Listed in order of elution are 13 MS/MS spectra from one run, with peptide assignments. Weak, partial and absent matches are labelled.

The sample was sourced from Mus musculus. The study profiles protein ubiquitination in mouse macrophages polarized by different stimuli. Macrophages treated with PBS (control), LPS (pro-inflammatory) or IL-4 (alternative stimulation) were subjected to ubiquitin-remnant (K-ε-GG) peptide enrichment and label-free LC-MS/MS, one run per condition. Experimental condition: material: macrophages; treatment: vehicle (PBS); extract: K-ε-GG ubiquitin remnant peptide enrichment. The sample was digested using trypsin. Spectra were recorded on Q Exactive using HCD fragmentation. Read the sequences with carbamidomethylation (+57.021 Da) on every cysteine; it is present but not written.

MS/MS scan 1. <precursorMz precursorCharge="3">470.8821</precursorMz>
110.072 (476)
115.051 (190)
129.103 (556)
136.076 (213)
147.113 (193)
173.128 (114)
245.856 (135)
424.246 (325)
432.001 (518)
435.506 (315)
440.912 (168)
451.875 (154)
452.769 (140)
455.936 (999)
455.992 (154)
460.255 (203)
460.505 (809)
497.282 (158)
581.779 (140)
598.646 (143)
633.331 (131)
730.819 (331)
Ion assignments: nothing assigned
Proposed sequence: no confident match

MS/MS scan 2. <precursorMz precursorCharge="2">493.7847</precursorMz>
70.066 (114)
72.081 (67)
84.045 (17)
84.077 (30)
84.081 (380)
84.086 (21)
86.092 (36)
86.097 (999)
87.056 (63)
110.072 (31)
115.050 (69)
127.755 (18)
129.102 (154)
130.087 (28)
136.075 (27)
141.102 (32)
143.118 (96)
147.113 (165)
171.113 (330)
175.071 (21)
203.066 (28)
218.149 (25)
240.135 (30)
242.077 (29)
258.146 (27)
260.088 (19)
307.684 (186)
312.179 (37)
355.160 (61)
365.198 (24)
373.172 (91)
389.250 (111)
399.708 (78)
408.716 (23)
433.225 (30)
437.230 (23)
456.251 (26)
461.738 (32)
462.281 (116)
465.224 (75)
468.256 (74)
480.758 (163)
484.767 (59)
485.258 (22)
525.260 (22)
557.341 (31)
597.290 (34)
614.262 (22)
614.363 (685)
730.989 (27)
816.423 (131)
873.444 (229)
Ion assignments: nothing assigned
Proposed sequence: unidentified

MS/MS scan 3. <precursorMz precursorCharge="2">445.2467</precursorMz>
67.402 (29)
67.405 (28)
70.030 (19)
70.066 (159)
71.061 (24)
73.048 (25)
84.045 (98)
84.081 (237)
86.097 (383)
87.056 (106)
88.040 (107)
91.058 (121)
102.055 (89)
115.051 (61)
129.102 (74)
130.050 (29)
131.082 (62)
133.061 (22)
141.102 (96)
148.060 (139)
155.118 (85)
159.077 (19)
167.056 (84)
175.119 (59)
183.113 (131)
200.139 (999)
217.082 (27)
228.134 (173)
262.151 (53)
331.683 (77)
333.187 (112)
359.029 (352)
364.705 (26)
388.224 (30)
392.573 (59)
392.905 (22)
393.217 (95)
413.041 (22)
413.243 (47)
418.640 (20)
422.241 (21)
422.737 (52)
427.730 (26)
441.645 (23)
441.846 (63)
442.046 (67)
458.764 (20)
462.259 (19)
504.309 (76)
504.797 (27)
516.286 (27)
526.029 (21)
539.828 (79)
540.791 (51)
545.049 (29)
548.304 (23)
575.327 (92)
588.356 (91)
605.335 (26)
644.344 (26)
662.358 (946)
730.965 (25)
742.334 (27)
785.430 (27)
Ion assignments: 175.119 (y1 +R), 262.151 (y2 +S), 333.187 (y3 +A), 575.327 (y4 +K[GG]), 662.358 (y5 +S), 331.683 (y5²⁺), 388.224 (y6²⁺ +I), 228.134 (b2 +NI), 644.344 (y5-H2O), 87.056 (a1), 200.139 (a2), 131.082 (AS-CO internal), 159.077 (AS internal), 86.097 (Imm-L/I)
Proposed sequence: NISK[GG]ASR, 0.95
Calculated mass: 888.4777 Da
Precursor error: +1.3 ppm
Stretches of unproven order: none

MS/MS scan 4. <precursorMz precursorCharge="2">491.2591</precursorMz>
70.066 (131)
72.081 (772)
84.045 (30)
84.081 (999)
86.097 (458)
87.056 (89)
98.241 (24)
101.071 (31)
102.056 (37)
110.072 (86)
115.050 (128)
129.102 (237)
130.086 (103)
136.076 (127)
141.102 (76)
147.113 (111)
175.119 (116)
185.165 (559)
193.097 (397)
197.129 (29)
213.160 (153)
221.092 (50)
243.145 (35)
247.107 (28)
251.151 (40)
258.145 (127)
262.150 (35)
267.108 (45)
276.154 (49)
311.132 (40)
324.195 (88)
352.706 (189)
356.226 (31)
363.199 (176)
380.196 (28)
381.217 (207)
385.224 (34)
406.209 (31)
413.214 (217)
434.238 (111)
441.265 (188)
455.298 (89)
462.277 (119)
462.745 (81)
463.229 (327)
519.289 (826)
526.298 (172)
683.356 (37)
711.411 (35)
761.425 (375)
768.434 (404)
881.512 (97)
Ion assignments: 175.119 (y1 +R), 262.150 (y2 +S), 363.199 (y3 +T), 519.289 (y5 +GV), 761.425 (y6 +K[GG]), 381.217 (y6²⁺), 462.745 (y7²⁺ +Y), 221.092 (b2 +GY), 463.229 (b3 +K[GG]), 193.097 (a2), 258.145 (GVT internal), 72.081 (Imm-V), 136.076 (Imm-Y)
Proposed sequence: GYK[GG]GVTSR, 0.85
Calculated mass: 980.5039 Da
Precursor error: -0.3 ppm
Stretches of unproven order: G4-V5

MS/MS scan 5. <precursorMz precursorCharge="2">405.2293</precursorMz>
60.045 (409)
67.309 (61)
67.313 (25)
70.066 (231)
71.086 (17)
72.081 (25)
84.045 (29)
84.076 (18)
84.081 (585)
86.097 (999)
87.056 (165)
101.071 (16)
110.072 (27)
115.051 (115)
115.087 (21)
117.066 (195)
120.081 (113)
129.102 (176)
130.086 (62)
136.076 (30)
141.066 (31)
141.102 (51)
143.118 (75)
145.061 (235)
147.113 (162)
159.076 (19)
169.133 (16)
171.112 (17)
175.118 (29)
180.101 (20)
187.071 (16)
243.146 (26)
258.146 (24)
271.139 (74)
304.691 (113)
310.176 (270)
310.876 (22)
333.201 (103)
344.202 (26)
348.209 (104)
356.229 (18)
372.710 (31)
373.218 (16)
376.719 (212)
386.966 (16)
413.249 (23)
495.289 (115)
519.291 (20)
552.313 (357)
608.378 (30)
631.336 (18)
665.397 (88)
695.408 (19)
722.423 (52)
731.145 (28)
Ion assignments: nothing assigned
Proposed sequence: no peptide assigned

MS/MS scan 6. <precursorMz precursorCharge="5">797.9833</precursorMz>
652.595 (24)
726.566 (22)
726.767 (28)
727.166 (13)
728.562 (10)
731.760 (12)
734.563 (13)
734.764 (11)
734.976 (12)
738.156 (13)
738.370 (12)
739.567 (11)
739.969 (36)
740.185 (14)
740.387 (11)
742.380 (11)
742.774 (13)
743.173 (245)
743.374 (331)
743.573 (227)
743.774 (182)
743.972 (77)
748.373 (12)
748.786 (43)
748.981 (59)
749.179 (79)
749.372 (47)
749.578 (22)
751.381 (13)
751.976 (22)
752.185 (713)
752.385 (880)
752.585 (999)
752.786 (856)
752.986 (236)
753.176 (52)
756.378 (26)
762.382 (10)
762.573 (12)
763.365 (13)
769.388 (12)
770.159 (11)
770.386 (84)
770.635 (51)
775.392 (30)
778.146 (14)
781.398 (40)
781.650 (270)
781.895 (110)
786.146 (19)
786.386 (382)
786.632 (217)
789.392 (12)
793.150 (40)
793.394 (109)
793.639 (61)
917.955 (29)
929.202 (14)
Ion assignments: nothing assigned
Proposed sequence: unassigned

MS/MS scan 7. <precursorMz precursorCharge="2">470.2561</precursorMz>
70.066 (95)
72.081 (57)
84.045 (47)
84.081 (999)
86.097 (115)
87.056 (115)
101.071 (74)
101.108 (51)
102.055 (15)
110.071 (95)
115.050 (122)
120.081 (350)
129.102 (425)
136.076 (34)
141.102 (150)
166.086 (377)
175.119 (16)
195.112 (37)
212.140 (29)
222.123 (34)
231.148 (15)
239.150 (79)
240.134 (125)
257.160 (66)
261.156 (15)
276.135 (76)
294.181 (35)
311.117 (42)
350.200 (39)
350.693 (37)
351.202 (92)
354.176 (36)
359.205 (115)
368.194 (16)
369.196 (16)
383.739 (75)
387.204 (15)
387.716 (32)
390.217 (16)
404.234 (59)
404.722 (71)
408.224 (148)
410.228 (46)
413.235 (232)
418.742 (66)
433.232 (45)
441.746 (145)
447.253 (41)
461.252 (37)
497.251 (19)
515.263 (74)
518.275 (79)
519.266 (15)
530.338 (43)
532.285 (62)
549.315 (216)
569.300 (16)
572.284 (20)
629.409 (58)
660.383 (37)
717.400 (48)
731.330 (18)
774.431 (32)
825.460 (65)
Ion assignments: nothing assigned
Proposed sequence: no peptide assigned

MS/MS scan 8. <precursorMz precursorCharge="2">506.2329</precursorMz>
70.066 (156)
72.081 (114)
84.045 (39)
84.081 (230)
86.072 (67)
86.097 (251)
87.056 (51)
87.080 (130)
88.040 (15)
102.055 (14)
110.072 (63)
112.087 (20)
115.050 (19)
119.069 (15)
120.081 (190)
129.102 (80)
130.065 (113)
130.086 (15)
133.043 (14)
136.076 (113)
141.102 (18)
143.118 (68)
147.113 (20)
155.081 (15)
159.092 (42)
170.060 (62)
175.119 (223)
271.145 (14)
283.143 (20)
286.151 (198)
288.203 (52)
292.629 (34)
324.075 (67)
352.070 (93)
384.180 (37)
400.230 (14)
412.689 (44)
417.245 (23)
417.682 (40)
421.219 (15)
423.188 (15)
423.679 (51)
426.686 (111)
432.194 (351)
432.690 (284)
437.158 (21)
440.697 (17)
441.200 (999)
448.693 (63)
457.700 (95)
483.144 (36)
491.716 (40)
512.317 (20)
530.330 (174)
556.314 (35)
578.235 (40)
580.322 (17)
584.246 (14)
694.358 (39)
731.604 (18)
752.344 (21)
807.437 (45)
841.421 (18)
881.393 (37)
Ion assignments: nothing assigned
Proposed sequence: unassigned

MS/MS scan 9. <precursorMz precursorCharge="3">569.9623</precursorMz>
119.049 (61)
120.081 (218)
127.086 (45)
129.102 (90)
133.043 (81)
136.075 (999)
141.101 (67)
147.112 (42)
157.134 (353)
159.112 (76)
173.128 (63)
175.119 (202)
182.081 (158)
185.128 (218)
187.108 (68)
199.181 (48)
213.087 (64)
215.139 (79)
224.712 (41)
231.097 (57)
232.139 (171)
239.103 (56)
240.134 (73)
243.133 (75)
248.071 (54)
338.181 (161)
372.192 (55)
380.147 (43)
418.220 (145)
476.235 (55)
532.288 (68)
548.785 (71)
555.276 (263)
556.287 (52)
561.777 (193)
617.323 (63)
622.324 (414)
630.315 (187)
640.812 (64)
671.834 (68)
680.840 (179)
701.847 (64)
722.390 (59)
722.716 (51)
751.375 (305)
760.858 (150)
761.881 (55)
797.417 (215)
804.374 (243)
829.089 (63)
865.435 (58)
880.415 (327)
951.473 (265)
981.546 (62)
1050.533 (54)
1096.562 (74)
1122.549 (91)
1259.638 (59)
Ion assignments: 175.119 (y1 +R), 338.181 (y2 +Y), 622.324 (y5 +GNL), 751.375 (y6 +E), 880.415 (y7 +E), 1122.549 (y8 +K[GG]), 561.777 (y8²⁺), 372.192 (b4), 240.134 (b3-H2O), 136.075 (Imm-Y)
Proposed sequence: GSLNTLK[GG]EEGNLYR, 0.90
Calculated mass: 1706.8588 Da
Precursor error: +3.7 ppm
Stretches of unproven order: G1-N4, T5-L6, G10-L12

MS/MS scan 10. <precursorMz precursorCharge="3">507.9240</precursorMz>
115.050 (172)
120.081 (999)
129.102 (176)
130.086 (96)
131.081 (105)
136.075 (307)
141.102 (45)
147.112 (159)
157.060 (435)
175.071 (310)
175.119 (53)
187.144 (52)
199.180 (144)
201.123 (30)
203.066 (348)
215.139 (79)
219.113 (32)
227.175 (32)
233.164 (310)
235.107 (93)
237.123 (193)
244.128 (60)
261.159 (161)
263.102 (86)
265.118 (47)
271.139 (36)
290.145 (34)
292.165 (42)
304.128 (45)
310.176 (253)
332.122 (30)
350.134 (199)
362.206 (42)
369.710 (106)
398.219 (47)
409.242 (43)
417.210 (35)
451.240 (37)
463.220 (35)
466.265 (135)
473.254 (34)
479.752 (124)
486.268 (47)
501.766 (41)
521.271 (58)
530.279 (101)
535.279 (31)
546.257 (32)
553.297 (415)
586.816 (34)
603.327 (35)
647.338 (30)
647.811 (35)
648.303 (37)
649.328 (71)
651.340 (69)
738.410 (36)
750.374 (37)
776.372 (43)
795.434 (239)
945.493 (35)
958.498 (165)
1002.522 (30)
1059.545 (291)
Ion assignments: nothing assigned
Proposed sequence: unidentified

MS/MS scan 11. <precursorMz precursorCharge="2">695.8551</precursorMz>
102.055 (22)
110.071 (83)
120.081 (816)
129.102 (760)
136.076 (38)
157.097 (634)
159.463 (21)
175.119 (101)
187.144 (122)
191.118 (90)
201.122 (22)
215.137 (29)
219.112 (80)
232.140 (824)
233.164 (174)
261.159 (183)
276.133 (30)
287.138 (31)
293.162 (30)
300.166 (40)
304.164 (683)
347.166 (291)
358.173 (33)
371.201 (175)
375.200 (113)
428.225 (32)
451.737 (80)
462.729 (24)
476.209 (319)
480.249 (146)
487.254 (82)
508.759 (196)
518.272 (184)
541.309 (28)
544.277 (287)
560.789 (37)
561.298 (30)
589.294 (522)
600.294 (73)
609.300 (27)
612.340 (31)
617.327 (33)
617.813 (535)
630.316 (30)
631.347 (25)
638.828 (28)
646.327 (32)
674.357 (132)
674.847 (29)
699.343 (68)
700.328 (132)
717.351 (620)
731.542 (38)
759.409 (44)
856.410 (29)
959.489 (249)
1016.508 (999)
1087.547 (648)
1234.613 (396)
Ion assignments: nothing assigned
Proposed sequence: unidentified

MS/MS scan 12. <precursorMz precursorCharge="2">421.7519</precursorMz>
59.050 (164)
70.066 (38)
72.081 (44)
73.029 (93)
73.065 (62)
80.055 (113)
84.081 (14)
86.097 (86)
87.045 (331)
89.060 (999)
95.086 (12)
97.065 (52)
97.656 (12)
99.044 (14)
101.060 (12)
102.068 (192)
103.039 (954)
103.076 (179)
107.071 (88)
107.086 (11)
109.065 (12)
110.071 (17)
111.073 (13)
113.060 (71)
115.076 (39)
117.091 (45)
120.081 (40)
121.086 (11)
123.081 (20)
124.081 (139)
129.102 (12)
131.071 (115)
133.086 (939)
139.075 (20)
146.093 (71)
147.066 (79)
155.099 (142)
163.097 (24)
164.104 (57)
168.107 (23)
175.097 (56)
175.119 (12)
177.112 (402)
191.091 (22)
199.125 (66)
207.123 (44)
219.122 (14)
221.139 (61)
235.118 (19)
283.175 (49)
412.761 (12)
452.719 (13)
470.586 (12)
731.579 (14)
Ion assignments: nothing assigned
Proposed sequence: no confident match

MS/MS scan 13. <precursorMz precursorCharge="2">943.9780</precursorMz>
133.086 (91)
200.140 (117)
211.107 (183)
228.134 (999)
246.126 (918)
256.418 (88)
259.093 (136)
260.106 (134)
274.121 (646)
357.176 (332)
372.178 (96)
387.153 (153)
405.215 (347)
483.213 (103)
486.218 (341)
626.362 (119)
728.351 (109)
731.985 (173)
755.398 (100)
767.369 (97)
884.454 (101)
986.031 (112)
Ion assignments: 405.215 (y3 +CLL), 228.134 (b2 +VQ), 357.176 (b3 +E), 486.218 (b4 +E), 211.107 (b2-NH3), 200.140 (a2), 246.126 (CL-CO internal), 259.093 (EE internal), 260.106 (VC internal), 274.121 (CL internal), 372.178 (EEI internal), 387.153 (QEE internal)
Proposed sequence: VQEEIEEGK[GG]NLVCLL, 0.90
Calculated mass: 1885.9455 Da
Precursor error: -2.2 ppm
Stretches of unproven order: V1-Q2, I5-V12, C13-L15